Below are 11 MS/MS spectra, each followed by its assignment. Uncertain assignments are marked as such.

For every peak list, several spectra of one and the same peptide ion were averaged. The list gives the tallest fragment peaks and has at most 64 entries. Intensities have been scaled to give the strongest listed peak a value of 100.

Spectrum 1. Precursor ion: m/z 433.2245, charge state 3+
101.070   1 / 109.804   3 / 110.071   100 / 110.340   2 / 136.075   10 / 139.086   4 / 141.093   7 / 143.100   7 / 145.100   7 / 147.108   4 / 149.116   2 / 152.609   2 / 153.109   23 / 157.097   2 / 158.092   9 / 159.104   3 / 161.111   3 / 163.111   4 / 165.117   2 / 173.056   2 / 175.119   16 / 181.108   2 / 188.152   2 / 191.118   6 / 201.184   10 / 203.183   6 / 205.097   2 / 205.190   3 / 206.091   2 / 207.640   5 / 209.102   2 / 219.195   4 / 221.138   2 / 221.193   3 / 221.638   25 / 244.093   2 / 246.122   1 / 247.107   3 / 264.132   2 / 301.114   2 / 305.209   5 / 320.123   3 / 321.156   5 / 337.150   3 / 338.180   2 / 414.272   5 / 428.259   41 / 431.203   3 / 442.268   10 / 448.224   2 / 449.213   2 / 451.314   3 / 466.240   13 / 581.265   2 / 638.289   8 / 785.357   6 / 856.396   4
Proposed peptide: (itraq8)-HAFGDQYR
Probability: 99%
Calculated mass: 1296.6518 Da
Intensity explained: 57%
What each peak is:
| m/z | ion |
|---|---|
| 101.07 | Imm-Q |
| 110.07 | Imm-H |
| 136.08 | Imm-Y |
| 158.09 | y1-NH3 |
| 173.06 | int(GD) |
| 175.12 | y1 |
| 205.10 | int(FG) |
| 221.64 | b1^2 |
| 244.09 | int(DQ) |
| 301.11 | int(GDQ) |
| 305.21 | intact tag |
| 320.12 | int(FGD) |
| 321.16 | y2-NH3 |
| 338.18 | y2 |
| 414.27 | a1 |
| 442.27 | b1 |
| 448.22 | y3-H2O |
| 449.21 | y3-NH3 |
| 466.24 | y3 |
| 581.27 | y4 |
| 638.29 | y5 |
| 785.36 | y6 |
| 856.40 | y7 |

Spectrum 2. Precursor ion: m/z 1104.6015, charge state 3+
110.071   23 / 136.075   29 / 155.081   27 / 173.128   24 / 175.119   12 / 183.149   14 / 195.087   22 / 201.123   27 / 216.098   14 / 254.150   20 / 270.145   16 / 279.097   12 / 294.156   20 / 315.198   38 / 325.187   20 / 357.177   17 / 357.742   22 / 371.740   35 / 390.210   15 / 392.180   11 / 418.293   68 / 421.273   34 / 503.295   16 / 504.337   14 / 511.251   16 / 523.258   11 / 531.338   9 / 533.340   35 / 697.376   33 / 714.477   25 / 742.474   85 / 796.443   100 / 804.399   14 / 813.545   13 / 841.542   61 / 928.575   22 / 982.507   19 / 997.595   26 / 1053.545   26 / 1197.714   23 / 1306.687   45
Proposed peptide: (itraq8)-LNPLVSSLSLYDIANTPGVAADVGHINTR
Probability: 90%
Calculated mass: 3310.7828 Da
Intensity explained: 78%
What each peak is:
| m/z | ion |
|---|---|
| 110.07 | Imm-H |
| 136.08 | Imm-Y |
| 155.08 | int(PG) |
| 173.13 | int(SL-CO) |
| 175.12 | y1 |
| 195.09 | int(GH) |
| 201.12 | int(SL) |
| 216.10 | int(NT) |
| 254.15 | int(PGV) |
| 279.10 | int(YD) |
| 294.16 | int(VGH) |
| 325.19 | int(NPL) |
| 357.18 | int(VAAD) |
| 390.21 | y3 |
| 392.18 | int(LYD) |
| 418.29 | b1 |
| 503.30 | y4 |
| 511.25 | int(PGVAAD) |
| 697.38 | y6 |
| 714.48 | a4 |
| 742.47 | b4 |
| 796.44 | y7 |
| 813.55 | a5 |
| 841.54 | b5 |
| 928.58 | b6 |
| 982.51 | y9 |
| 997.60 | b7-H2O |
| 1053.55 | y10 |
| 1197.71 | b9-H2O |
| 1306.69 | y13 |

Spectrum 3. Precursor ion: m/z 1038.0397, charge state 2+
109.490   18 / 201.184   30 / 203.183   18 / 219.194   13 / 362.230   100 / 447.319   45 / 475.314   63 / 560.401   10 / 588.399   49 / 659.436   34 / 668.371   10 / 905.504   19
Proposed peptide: (itraq8)-GILAMDESNATC(cam)GK(itraq8)
Probability: 90%
Calculated mass: 2074.0648 Da
Intensity explained: 81%
Source protein: Fructose-bisphosphate aldolase 2, chloroplastic (FBA2, Q944G9)
Taxon: Arabidopsis thaliana
What each peak is:
| m/z | ion |
|---|---|
| 362.23 | b1 |
| 447.32 | a2 |
| 475.31 | b2 |
| 560.40 | a3 |
| 588.40 | b3 |
| 659.44 | b4 |
| 668.37 | y3 |
| 905.50 | b6 |

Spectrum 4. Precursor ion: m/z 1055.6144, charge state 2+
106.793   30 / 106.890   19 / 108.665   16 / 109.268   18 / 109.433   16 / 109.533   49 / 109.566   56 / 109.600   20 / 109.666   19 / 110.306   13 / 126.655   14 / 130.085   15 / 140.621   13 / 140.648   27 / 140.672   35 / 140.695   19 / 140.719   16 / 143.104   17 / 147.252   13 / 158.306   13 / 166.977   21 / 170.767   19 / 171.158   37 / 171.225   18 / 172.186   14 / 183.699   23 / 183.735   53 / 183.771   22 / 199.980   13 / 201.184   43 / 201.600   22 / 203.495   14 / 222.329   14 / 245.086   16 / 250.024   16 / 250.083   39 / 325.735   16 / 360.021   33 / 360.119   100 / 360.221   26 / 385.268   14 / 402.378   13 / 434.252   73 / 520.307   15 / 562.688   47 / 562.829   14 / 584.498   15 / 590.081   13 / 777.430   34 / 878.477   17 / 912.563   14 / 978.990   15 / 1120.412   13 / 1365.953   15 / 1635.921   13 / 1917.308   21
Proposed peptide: (itraq8)-ELTETLQEIIGAGK(itraq8)
Probability: 60%
What each peak is:
| m/z | ion |
|---|---|
| 434.25 | b1 |
| 777.43 | b4 |
| 878.48 | b5 |

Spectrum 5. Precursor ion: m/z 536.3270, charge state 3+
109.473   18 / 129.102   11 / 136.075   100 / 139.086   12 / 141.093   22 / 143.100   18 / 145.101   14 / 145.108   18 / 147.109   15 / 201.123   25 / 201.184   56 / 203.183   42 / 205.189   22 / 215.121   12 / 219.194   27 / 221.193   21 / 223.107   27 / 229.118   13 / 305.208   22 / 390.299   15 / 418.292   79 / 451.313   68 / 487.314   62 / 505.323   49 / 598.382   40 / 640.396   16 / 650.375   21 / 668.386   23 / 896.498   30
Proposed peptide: (itraq8)-ISYLDIFK(itraq8)
Probability: 99%
Calculated mass: 1605.9592 Da
Intensity explained: 63%
Source protein: 1-deoxy-D-xylulose 5-phosphate reductoisomerase, chloroplastic (DXR, Q9XFS9)
Taxon: Arabidopsis thaliana
What each peak is:
| m/z | ion |
|---|---|
| 136.08 | Imm-Y |
| 201.12 | int(LD-CO) |
| 229.12 | int(LD) |
| 305.21 | intact tag |
| 390.30 | a1 |
| 418.29 | b1 |
| 451.31 | y1 |
| 487.31 | b2-H2O |
| 505.32 | b2 |
| 598.38 | y2 |
| 640.40 | a3 |
| 650.38 | b3-H2O |
| 668.39 | b3 |
| 896.50 | b5 |

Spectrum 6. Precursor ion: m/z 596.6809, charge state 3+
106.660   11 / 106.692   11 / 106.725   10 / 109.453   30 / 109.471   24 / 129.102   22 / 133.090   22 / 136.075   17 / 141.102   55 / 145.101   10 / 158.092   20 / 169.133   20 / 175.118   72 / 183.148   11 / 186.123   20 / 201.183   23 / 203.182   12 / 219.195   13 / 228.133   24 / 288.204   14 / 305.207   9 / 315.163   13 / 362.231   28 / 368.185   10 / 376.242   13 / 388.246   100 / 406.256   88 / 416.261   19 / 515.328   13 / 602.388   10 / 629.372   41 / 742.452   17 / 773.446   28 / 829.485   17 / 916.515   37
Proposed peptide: (itraq8)-TPVGGGVSSLNVQLR
Probability: 99%
Calculated mass: 1787.0208 Da
Intensity explained: 49%
Source protein: Isocitrate dehydrogenase [NAD] regulatory subunit 1, mitochondrial (IDH1, Q8LFC0)
Taxon: Arabidopsis thaliana
What each peak is:
| m/z | ion |
|---|---|
| 158.09 | y1-NH3 |
| 175.12 | y1 |
| 228.13 | int(LN) |
| 288.20 | y2 |
| 305.21 | intact tag |
| 315.16 | int(SLN) |
| 368.19 | int(PVGGG) |
| 406.26 | b1 |
| 416.26 | y3 |
| 515.33 | y4 |
| 602.39 | b3 |
| 629.37 | y5 |
| 742.45 | y6 |
| 773.45 | b6 |
| 829.49 | y7 |
| 916.52 | y8 |

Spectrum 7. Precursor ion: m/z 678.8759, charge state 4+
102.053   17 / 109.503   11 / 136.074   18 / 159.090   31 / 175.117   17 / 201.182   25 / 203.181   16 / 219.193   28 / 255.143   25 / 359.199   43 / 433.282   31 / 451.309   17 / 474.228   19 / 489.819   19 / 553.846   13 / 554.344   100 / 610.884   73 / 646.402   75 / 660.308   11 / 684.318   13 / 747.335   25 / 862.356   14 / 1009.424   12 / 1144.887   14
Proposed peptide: (itraq8)-K(itraq8)QLELAIEAVFDSWDSPR
Probability: 99%
Calculated mass: 2711.4744 Da
Intensity explained: 77%
Source protein: Pyruvate, phosphate dikinase 1, chloroplastic (PPDK, O23404)
Taxon: Arabidopsis thaliana
What each peak is:
| m/z | ion |
|---|---|
| 102.05 | Imm-E |
| 159.09 | Imm-W |
| 175.12 | y1 |
| 255.14 | y2-NH3 |
| 359.20 | y3 |
| 433.28 | b2^2 |
| 474.23 | y4 |
| 489.82 | b3^2 |
| 554.34 | b4^2 |
| 610.88 | b5^2 |
| 646.40 | b6^2 |
| 660.31 | y5 |
| 747.34 | y6 |
| 862.36 | y7 |
| 1009.42 | y8 |

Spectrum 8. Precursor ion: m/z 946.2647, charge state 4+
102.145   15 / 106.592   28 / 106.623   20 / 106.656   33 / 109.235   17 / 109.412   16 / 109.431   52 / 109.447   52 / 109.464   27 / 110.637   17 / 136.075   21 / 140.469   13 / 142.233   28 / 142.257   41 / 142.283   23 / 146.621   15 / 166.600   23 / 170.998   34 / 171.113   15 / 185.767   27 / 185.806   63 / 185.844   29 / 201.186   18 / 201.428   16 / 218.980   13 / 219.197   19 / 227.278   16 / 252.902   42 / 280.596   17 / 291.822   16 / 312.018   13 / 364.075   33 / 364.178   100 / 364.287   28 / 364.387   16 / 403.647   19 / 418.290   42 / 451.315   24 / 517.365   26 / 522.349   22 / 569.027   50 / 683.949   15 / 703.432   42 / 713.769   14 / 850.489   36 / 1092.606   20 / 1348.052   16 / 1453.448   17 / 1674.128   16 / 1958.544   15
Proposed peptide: (itraq8)-LVGEFLEPTC(cam)VNPTFIINQPEIM(ox)SPLAK(itraq8)
Probability: 90%
Calculated mass: 3781.0296 Da
Intensity explained: 16%
Source protein: Lysine--tRNA ligase, cytoplasmic (At3g11710, Q9ZPI1)
Taxon: Arabidopsis thaliana
What each peak is:
| m/z | ion |
|---|---|
| 418.29 | b1 |
| 451.32 | y1 |
| 517.37 | b2 |
| 522.35 | y2 |
| 703.43 | b4 |
| 850.49 | b5 |
| 1092.61 | b7 |

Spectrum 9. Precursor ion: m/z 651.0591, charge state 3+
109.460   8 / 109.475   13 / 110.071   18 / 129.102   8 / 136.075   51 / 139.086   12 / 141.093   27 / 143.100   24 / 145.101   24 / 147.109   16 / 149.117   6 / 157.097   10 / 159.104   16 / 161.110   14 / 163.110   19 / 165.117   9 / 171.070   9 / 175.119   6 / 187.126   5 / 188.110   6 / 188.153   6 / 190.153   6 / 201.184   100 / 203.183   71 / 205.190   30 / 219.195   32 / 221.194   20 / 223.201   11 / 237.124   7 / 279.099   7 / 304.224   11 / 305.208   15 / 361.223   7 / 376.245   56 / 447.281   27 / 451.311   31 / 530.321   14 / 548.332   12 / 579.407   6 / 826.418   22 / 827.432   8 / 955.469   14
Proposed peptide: (itraq8)-AATYDEIK(itraq8)K(itraq8)
Probability: 99%
Calculated mass: 1950.1554 Da
Intensity explained: 31%
What each peak is:
| m/z | ion |
|---|---|
| 136.08 | Imm-Y |
| 305.21 | intact tag |
| 376.25 | b1 |
| 447.28 | b2 |
| 451.31 | y1 |
| 530.32 | b3-H2O |
| 548.33 | b3 |
| 826.42 | b5 |
| 827.43 | b5+i |
| 955.47 | b6 |

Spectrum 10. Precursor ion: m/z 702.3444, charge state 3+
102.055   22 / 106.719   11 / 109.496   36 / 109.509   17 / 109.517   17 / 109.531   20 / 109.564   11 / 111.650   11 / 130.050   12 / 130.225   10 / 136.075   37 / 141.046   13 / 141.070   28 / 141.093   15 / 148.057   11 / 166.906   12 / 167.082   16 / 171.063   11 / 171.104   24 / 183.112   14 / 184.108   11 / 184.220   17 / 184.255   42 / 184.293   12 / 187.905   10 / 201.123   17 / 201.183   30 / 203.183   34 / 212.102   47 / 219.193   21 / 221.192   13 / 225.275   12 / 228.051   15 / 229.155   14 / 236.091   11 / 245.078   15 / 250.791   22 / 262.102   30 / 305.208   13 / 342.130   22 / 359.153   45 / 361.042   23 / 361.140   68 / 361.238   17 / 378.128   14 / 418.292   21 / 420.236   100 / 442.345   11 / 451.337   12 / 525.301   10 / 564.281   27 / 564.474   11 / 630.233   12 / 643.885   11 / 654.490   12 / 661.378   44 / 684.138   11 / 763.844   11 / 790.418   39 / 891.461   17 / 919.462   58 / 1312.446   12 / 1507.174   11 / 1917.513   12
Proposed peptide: (itraq8)-DLQEEINSGDIDIPNE
Probability: 90%
Calculated mass: 2104.0115 Da
Intensity explained: 31%
Source protein: Large ribosomal subunit protein uL11x (RPL12C, Q9FF52)
Taxon: Arabidopsis thaliana
What each peak is:
| m/z | ion |
|---|---|
| 102.06 | Imm-E |
| 130.05 | y1-H2O |
| 148.06 | y1 |
| 245.08 | y2-NH3 |
| 262.10 | y2 |
| 305.21 | intact tag |
| 342.13 | y3-NH3 |
| 359.15 | y3 |
| 420.24 | b1 |
| 661.38 | b3 |
| 790.42 | b4 |
| 891.46 | a5 |
| 919.46 | b5 |

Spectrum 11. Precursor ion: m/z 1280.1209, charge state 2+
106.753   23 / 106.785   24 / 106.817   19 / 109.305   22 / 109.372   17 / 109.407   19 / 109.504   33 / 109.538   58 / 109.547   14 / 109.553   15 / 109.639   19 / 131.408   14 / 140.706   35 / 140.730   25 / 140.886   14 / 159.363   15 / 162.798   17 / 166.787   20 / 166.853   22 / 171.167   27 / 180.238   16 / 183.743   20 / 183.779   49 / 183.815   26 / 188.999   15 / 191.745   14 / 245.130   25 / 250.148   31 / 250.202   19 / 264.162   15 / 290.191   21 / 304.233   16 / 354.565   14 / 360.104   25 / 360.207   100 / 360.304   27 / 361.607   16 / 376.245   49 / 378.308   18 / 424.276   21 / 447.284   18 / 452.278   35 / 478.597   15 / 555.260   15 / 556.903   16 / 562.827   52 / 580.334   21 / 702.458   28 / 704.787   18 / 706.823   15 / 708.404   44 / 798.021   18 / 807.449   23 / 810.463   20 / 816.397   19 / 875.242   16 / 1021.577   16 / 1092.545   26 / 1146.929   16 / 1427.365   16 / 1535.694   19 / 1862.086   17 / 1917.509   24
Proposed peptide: (itraq8)-AAEGGAAVEEYDYLPFFYSR
Probability: 60%
What each peak is:
| m/z | ion |
|---|---|
| 245.13 | y2-NH3 |
| 376.25 | b1 |
| 447.28 | b2 |
| 555.26 | y4-NH3 |
| 816.40 | y6 |
| 1092.55 | y8 |

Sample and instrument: The sample was obtained from Arabidopsis thaliana. Fragmentation: HCD.